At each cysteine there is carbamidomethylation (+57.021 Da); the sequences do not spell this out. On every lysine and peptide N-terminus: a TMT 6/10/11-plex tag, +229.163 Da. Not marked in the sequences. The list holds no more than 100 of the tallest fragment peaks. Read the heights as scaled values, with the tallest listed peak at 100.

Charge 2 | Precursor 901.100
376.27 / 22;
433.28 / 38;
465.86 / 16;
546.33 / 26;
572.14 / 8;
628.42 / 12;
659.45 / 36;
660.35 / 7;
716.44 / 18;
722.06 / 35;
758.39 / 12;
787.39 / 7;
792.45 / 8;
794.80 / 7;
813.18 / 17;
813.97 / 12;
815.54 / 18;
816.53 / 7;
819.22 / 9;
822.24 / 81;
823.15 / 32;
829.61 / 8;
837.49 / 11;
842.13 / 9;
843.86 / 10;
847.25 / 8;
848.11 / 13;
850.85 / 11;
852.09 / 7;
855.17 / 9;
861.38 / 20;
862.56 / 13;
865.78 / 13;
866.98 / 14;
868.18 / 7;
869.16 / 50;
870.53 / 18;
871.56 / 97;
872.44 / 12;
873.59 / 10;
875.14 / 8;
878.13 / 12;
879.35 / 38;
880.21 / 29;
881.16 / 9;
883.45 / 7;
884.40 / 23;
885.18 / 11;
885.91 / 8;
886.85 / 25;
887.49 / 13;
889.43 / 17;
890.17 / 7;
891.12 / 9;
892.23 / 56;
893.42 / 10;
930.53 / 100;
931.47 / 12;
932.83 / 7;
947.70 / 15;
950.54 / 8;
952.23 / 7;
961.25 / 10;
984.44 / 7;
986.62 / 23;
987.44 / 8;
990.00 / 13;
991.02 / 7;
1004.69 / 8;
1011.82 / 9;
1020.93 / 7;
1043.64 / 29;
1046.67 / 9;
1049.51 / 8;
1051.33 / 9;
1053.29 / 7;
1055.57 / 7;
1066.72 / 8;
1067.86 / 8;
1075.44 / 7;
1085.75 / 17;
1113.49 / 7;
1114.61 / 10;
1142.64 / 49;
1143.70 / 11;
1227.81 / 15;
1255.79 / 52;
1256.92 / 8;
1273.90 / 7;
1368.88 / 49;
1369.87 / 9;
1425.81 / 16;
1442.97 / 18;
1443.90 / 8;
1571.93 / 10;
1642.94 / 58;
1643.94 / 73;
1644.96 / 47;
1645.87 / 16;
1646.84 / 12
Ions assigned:
* 376.27 = y1
* 433.28 = y2
* 546.33 = y3
* 628.42 = b7²⁺
* 659.45 = y4
* 660.35 = y4+i
* 716.44 = b2
* 722.06 = y9²⁺
* 758.39 = y5
* 787.39 = a3
* 815.54 = b3
* 816.53 = b3+i
* 871.56 = y6
* 872.44 = y6+i
* 892.23 = p-H2O²⁺
* 930.53 = b4
* 931.47 = b4+i
* 986.62 = y7
* 987.44 = y7+i
* 1043.64 = b5
* 1085.75 = y8
* 1142.64 = b6
* 1143.70 = b6+i
* 1227.81 = a7
* 1255.79 = b7
* 1256.92 = b7+i
* 1368.88 = b8
* 1369.87 = b8+i
* 1425.81 = b9
* 1442.97 = y9
* 1443.90 = y9+i
Match: EKVDLVLLGK (99%)
Theoretical neutral mass: 1800.1693 Da | Explained intensity: 44% | Backbone bonds with an ion: 9 of 9 | Observed mass: 1800.185 Da | Residues whose order the peaks leave open: none

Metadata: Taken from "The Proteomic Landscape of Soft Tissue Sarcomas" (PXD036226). Sample: Homo sapiens. Recorded for this sample: material: formalin-fixed paraffin-embedded tumour tissue; clinical group: soft tissue sarcoma; mixed: 10 sarcoma patient samples plus pooled reference; fraction: high-pH fraction 04. For digestion, trypsin was used. The spectra come from Orbitrap Fusion Lumos, and fragmentation was by CID. Fragment masses are of low resolution, good to about 0.5 m/z.